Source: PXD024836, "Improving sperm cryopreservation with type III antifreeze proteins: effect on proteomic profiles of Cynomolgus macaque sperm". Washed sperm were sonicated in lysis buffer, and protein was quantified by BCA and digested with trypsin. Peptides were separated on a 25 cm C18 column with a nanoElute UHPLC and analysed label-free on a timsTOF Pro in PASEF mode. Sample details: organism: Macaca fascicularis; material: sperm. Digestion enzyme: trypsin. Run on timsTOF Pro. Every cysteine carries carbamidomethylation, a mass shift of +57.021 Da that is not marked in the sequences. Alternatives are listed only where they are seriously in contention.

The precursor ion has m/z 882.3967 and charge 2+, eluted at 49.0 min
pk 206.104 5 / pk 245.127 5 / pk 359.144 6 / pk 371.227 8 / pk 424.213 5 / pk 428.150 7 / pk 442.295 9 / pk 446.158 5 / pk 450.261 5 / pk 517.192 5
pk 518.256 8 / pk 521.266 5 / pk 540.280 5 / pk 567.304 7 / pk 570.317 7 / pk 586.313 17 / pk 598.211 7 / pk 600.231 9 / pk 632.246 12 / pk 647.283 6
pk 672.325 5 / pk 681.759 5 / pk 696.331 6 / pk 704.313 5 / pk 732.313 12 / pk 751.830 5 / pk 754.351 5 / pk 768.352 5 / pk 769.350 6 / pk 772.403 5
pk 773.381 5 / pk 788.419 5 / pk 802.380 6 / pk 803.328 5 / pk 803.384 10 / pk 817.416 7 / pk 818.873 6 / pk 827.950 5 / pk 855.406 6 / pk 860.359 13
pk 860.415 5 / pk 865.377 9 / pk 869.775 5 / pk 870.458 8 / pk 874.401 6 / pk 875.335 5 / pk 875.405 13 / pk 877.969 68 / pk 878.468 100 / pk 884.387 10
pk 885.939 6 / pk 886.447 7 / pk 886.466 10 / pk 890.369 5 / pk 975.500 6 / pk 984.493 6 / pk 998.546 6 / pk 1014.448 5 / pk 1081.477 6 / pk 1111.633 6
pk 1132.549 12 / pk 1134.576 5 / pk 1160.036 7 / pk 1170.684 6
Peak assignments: 817.416 y6+; 1132.549 y9+; 802.380 y13++; 359.144 b3+; 632.246 b5+; 860.359 b7+; 371.227 y3-NH3+; 886.447 y7-H2O+; 428.150 b4-H2O+
Suggested sequence: CPTSWVESWNEQIK
Posterior probability: 45%